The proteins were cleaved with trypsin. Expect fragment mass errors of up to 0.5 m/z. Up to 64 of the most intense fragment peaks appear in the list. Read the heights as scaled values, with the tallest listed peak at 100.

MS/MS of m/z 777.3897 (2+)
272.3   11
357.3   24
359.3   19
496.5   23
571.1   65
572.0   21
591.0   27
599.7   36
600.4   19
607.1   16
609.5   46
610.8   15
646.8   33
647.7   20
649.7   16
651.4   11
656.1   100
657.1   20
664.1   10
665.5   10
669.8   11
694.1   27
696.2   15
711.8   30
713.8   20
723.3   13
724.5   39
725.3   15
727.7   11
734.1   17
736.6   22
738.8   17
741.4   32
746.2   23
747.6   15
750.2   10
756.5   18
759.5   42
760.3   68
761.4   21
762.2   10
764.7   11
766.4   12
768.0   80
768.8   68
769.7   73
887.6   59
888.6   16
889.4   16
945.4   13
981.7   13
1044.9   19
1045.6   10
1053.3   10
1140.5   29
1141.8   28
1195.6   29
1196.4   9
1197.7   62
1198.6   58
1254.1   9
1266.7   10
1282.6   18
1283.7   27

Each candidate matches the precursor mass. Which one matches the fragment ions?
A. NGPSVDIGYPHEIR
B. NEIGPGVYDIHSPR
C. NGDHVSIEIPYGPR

Option: B; peptide: NEIGPGVYDIHSPR.

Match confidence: very strong, 99%
Matched peaks:
272.3 y2+
357.3 b3+
359.3 y3+
571.1 y10++
599.7 y11++
609.5 y5+
656.1 y12++
724.5 y6+
725.3 y6+ isotope
768.8 precursor-H2O++
887.6 y7+
888.6 y7+ isotope
945.4 b9+
1140.5 y10+
1195.6 b11+
1196.4 b11+ isotope
1197.7 y11+
1198.6 y11+ isotope
1282.6 b12+